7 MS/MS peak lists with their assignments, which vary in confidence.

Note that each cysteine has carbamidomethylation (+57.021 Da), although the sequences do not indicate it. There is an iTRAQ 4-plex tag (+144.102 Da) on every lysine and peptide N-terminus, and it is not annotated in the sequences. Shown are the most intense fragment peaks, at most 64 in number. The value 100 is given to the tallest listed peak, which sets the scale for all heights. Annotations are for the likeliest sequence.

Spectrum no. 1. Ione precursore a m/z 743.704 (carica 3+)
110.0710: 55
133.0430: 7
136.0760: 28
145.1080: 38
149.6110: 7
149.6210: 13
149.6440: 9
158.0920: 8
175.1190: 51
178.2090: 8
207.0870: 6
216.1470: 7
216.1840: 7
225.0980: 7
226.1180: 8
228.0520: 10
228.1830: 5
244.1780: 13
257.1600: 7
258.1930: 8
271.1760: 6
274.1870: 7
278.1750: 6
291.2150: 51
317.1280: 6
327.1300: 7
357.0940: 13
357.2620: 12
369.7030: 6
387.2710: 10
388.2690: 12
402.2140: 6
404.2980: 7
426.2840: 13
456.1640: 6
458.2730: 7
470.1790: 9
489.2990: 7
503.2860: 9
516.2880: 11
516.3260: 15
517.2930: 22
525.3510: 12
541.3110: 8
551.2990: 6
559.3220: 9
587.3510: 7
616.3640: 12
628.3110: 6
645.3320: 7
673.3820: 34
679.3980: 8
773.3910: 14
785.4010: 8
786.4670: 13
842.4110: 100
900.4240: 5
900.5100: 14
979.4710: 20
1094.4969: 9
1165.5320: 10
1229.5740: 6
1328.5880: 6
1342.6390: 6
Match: unknown

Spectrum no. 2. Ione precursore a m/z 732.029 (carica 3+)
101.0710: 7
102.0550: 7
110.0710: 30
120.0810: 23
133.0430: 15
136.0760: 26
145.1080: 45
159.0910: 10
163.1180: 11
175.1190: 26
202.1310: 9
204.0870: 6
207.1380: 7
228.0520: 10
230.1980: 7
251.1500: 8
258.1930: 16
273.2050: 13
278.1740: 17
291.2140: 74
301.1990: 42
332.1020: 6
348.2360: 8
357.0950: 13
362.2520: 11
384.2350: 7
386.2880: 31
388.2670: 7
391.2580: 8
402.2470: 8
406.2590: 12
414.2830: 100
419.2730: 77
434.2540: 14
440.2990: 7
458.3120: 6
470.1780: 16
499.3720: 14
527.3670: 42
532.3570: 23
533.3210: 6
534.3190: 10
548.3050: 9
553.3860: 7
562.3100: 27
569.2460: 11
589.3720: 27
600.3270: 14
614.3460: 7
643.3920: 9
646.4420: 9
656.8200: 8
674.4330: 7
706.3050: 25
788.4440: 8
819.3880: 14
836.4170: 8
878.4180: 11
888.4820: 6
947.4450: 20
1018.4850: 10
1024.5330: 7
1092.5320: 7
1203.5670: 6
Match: not identified

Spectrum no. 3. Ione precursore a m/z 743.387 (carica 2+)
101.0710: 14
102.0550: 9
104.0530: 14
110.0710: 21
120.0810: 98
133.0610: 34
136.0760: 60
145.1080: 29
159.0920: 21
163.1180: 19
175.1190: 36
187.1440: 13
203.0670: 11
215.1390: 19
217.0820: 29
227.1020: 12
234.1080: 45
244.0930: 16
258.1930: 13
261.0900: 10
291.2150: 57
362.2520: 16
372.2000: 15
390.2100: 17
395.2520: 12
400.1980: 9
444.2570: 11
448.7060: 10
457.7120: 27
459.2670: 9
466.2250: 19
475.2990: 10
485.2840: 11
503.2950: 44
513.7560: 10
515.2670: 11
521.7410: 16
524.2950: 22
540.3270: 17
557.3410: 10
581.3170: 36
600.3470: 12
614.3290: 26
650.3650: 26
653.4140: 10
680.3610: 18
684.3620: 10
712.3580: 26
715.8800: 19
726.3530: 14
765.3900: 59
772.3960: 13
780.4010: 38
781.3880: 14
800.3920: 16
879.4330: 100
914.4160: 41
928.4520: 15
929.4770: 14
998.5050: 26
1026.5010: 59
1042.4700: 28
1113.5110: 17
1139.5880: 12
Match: unassigned

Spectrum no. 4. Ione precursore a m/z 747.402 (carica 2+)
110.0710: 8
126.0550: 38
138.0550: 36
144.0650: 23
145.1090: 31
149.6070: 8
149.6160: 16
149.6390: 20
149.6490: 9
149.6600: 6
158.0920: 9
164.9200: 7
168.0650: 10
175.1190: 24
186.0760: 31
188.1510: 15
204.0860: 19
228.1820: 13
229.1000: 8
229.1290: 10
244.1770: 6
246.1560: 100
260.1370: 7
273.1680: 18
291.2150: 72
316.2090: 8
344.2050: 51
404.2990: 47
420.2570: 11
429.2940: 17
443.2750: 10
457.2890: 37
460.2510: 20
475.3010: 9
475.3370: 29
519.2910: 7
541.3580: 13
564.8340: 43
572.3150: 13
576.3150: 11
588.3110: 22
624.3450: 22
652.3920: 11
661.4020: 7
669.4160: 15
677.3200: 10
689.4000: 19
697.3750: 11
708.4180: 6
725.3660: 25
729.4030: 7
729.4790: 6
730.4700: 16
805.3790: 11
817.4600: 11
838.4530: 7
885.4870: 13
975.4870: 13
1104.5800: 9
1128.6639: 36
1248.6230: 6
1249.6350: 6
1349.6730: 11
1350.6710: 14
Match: no confident match

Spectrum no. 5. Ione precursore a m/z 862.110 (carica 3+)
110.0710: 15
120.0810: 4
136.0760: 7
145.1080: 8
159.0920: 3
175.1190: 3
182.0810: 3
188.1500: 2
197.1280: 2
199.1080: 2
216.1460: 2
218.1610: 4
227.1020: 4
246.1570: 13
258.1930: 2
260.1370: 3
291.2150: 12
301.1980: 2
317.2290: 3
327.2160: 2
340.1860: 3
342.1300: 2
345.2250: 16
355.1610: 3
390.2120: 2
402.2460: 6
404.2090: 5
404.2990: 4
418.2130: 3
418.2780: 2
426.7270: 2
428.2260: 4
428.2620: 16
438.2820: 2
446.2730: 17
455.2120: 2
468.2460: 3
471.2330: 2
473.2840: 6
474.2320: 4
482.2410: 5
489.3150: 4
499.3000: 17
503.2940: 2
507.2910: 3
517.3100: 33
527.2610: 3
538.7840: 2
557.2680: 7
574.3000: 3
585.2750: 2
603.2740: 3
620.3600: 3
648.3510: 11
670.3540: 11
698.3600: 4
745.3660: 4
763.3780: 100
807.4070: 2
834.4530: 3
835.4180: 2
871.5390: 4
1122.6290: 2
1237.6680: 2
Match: no peptide assigned

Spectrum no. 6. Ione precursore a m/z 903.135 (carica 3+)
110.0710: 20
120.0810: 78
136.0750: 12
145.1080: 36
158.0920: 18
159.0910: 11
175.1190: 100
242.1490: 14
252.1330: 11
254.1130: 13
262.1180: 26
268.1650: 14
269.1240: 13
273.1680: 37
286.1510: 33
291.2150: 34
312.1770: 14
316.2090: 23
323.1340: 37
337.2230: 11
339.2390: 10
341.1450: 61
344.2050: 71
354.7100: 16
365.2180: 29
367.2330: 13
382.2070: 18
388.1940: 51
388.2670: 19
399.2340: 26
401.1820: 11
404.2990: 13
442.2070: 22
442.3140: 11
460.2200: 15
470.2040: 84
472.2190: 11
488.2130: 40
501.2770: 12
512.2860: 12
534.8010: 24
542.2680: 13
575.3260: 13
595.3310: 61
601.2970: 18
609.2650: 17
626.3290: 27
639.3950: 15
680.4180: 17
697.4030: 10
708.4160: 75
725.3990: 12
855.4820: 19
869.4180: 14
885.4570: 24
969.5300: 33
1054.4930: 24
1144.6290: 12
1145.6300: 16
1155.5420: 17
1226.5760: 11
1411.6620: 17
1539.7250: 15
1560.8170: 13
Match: no reliable match

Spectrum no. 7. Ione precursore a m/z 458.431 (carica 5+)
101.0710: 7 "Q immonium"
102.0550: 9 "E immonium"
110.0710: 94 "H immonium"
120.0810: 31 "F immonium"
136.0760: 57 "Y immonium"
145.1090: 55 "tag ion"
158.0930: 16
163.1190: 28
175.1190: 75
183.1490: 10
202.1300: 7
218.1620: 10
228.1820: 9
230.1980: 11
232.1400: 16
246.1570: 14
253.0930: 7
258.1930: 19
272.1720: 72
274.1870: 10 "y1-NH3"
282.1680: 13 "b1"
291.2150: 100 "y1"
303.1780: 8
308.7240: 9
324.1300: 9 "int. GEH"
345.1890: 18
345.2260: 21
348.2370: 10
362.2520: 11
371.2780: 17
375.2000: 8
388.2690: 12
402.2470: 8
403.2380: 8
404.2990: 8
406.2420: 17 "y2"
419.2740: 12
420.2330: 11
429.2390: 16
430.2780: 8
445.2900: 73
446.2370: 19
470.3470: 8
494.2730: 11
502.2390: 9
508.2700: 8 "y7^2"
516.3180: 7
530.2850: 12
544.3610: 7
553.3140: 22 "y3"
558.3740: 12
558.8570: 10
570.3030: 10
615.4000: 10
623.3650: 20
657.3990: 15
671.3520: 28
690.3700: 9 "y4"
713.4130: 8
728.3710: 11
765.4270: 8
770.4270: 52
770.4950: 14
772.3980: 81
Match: HLQTYGEHYPLDHFDK [possible]

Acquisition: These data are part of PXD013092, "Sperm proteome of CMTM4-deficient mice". The sample was obtained from Mus musculus. Sample details: material: sperm; itraq mix: Cmtm4 knockout and wild type. Peptides were generated by digestion with trypsin. For these measurements the instrument was Q Exactive.